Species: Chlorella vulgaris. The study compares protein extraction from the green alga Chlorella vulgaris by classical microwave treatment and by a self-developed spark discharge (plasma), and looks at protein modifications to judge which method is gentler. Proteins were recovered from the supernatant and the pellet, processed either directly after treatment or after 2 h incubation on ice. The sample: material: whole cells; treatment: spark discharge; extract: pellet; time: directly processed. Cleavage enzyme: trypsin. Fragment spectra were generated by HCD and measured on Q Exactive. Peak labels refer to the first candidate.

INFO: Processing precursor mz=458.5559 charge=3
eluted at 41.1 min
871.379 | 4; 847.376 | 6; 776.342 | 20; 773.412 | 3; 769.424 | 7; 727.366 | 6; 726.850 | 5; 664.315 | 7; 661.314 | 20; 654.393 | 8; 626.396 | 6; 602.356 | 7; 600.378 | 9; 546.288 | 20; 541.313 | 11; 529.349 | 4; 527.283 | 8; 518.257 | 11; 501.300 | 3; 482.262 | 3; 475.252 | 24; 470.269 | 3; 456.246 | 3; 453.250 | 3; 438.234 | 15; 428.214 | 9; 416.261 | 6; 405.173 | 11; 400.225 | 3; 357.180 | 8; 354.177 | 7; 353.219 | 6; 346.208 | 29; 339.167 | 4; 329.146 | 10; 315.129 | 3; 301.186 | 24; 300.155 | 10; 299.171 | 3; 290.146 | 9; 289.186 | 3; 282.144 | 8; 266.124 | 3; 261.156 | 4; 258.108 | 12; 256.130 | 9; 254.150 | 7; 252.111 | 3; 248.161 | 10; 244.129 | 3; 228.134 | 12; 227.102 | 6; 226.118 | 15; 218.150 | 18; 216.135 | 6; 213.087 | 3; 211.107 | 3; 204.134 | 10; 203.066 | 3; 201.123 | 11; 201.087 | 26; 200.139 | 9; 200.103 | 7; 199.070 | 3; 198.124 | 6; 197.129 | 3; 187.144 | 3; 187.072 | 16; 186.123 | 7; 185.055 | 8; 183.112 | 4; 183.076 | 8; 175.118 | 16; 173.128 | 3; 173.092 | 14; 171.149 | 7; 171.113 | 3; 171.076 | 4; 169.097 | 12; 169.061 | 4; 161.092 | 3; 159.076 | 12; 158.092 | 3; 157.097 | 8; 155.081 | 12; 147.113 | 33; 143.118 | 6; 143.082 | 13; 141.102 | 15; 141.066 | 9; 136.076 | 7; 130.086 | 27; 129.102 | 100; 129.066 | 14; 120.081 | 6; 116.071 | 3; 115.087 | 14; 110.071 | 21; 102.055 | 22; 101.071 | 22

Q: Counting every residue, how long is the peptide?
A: It contains 15 residues.

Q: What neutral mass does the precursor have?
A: Using (m/z − 1.00728) × 3, the mass is 1372.646 Da.

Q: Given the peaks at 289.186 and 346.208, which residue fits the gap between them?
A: Observed difference: 57.022. Matching residue: glycine (G). Residue mass: 57.021.

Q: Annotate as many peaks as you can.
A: {"y1 +K": 147.113, "y2 +A": 218.150, "y3 +A": 289.186, "y4 +G": 346.208, "y5 +E": 475.252, "y6 +A": 546.288, "y7 +D": 661.314, "y8 +D": 776.342, "y9 +A": 847.376, "b2 +EA": 201.087, "b3 +V": 300.155, "b5 +VG": 456.246, "b6 +A": 527.283, "y1-H2O": 129.102, "y1-NH3": 130.086, "y2-H2O": 200.139, "y2-NH3": 201.123, "b2-H2O": 183.076, "b3-H2O": 282.144, "b5-H2O": 438.234, "a1": 102.055, "a2": 173.092, "int. GAA": 200.103, "int. VGA": 228.134, "int. AAD": 258.108, "int. VGAA": 299.171, "int. GAAD": 315.129, "int. AEGA": 329.146}

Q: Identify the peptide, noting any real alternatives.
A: EAVVGAADDAEGAAK (confidence 0.98)